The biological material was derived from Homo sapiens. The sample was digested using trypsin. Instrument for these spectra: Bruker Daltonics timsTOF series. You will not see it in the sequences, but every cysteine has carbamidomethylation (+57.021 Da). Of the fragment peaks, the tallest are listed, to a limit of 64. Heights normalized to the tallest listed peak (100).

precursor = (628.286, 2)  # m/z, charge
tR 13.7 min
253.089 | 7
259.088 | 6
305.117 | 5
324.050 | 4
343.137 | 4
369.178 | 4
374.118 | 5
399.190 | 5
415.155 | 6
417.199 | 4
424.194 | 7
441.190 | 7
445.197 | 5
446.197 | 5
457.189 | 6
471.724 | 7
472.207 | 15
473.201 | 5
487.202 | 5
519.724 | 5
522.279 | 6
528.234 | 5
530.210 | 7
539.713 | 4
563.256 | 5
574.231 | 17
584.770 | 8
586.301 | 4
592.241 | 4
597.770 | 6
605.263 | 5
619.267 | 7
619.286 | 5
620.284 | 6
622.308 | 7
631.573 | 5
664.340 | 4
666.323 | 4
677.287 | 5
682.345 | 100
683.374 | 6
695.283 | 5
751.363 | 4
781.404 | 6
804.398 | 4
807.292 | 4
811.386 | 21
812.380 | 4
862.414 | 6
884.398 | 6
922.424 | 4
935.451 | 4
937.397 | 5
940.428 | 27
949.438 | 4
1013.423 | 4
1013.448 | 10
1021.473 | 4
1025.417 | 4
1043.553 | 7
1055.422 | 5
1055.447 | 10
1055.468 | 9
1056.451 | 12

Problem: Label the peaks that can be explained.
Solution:
m/z 472.207: y3 +CHR
m/z 682.345: y5 +PI
m/z 811.386: y6 +E
m/z 940.428: y7 +E
m/z 1055.468: y8 +D
m/z 528.234: y8(2+)
m/z 584.770: y9(2+) +L
m/z 445.197: b4
m/z 574.231: b5 +E
m/z 922.424: y7-18
m/z 519.724: y8-17(2+)
m/z 417.199: a4
m/z 619.286: p-18(2+)
m/z 374.118: int DEE
m/z 487.202: int LDEE

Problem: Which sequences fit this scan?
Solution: SLDEEPICHR
Confidence: 0.99

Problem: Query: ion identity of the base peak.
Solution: Identity of m/z 682.345: y5 - the last 5 residues (PICHR), charge 1+.

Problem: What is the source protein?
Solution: Protein phosphatase 1 regulatory subunit 12B (PPP1R12B, O60237), residues 711 to 720.

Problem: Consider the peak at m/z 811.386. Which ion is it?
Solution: m/z: 811.386 | Ion: y6 | Description: the last 6 residues (EPICHR), charge 1+

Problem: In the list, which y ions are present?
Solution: y3, y5, y6, y7, y8 and y9.